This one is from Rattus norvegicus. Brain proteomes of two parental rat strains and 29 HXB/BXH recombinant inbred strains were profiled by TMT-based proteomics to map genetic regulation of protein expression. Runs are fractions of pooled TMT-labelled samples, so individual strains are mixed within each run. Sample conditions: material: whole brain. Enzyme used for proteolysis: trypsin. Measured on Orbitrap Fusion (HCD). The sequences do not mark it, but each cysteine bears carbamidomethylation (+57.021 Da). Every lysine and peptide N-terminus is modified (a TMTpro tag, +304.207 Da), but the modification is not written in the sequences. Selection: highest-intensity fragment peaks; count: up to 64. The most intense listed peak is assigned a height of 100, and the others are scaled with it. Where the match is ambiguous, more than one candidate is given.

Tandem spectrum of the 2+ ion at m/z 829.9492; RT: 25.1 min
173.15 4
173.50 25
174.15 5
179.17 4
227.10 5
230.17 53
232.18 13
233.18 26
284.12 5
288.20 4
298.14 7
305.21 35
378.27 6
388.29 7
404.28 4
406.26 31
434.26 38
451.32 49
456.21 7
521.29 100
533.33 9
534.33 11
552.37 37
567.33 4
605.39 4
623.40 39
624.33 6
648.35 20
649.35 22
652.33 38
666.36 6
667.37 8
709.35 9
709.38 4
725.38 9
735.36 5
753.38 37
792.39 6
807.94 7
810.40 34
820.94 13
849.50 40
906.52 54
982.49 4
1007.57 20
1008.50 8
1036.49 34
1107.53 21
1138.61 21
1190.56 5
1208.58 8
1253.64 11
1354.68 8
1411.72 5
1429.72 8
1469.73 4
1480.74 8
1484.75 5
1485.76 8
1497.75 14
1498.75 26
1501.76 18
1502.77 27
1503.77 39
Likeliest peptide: TDMTGPEATK
Match confidence: very strong, 99%
Molecular formula: C58[13C]14H121N13[15N]4O24S; Theoretical neutral mass: 1657.8842 Da; Share of listed intensity explained: 60%; Bonds covered: 8 of 9; Precursor neutral mass: 1657.884 Da
Explained peaks: 521.29 b2 | 906.52 y6 | 451.32 y1 | 849.50 y5 | 623.40 y3 | 652.33 b3 | 753.38 b4 | 552.37 y2 | 305.21 intact tag | 810.40 b5 | 1036.49 b7 | 406.26 b1 | 1107.53 b8 | 1138.61 y8 | 1007.57 y7 | 820.94 parent-H2O++ | 1253.64 y9 | 725.38 a4 | 1208.58 b9 | 1008.50 a7 | 298.14 int. PEA | 624.33 a3 | 378.27 a1 | 792.39 b5-H2O | 735.36 b4-H2O | 1190.56 b9-H2O | 227.10 int. PE | 284.12 int. GPE | 605.39 y3-H2O